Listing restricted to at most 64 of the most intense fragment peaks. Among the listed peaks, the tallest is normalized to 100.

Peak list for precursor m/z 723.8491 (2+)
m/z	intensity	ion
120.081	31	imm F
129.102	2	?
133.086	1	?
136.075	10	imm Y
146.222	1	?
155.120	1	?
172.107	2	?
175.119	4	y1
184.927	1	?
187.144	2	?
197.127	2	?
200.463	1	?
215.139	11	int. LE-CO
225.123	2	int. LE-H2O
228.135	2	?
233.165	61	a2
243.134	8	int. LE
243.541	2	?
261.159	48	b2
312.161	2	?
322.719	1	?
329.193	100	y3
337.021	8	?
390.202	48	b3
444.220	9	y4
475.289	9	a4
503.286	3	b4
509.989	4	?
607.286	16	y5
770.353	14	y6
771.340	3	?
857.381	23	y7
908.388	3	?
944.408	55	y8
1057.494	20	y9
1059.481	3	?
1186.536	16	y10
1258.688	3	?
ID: FLEISSYYDPGR [99%]
PTMs: none | Error: +0.7 ppm | Share of listed intensity explained: 92% | Cleavages seen: 9 of 11 | Measured neutral mass: 1445.684 Da

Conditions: Taxon: Homo sapiens. Ion dissociation was performed by HCD.